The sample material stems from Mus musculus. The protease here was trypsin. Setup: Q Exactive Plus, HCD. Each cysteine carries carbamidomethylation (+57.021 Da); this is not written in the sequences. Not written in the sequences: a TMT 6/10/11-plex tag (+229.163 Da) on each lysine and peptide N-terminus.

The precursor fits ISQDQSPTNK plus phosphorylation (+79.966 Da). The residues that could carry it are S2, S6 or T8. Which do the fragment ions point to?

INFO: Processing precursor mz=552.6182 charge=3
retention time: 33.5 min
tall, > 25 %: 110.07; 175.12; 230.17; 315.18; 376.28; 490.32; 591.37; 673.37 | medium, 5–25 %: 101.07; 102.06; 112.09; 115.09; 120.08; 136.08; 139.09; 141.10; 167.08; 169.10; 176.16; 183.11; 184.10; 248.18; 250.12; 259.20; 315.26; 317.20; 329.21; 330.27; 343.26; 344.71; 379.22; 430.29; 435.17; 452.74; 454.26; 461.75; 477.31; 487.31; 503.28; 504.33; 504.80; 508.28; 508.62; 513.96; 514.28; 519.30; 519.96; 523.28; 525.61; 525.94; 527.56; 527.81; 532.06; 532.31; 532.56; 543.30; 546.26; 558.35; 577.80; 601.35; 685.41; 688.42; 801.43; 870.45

S6 accounts for y(4)++ at 344.71, y(3) at 591.37 and y(4) at 688.42, which T8 cannot do. b(2) at 430.29, b(4) at 673.37 and b(5) at 801.43: consistent with S6, not with S2. The modified residue is S6: ISQDQS(+79.97)PTNK.

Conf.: 0.99
Fragment assignments: 101.07 imm Q; 230.17 cleaved tag; 315.26 a(1); 343.26 b(1); 344.71 y(4)++; 376.28 y(1); 379.22 y(5)-H3PO4++; 430.29 b(2); 490.32 y(2); 519.96 precursor-H3PO4+++; 558.35 b(3); 591.37 y(3); 673.37 b(4); 688.42 y(4); 801.43 b(5); 870.45 b(6)-H3PO4